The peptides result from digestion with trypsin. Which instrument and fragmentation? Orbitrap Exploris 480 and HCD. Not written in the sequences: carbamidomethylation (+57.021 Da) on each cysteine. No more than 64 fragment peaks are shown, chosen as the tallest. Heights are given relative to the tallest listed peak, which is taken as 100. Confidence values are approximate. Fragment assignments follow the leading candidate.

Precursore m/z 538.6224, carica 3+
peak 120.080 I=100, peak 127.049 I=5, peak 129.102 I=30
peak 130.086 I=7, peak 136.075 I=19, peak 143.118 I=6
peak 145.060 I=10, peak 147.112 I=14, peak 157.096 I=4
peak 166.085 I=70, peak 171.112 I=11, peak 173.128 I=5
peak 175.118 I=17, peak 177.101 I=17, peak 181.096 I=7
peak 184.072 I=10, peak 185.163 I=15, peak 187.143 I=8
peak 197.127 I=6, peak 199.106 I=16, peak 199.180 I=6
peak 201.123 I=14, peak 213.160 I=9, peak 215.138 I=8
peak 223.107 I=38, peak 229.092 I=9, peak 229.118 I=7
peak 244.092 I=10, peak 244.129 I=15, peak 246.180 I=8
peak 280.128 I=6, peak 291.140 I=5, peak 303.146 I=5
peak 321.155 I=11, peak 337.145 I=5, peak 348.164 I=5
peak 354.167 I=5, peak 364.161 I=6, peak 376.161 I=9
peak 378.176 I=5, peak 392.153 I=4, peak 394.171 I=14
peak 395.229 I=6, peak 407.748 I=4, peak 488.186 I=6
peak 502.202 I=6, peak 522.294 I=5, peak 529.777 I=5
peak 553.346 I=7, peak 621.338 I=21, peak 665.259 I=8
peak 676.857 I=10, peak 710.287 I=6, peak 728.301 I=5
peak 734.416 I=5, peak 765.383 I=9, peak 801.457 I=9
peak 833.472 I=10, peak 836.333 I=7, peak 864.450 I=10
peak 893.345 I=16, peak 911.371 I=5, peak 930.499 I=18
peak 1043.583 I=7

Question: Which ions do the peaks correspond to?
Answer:
* 120.08 = F immonium
* 127.05 = b2-H2O
* 129.10 = y1-H2O
* 130.09 = y1-NH3
* 145.06 = b2
* 147.11 = y1
* 173.13 = y3²⁺
* 244.13 = b3
* 246.18 = y2
* 522.29 = y9²⁺
* 553.35 = y5
* 621.34 = y11²⁺
* 676.86 = y12-H2O²⁺
* 801.46 = y7
* 930.50 = y8
* 1043.58 = y9

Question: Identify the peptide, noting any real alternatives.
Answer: SGVEPTIETFHAVVK (secure, 99%)

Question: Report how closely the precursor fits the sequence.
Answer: The theoretical m/z is 538.6226, which gives an error of -0.4 ppm.

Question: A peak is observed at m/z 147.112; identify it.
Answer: The signal at m/z 147.112 corresponds to y1, namely the last residue (K), charge 1+.

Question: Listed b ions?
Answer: b2 and b3.

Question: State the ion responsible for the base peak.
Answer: Peak m/z 120.080 -> F immonium: the immonium ion of phenylalanine.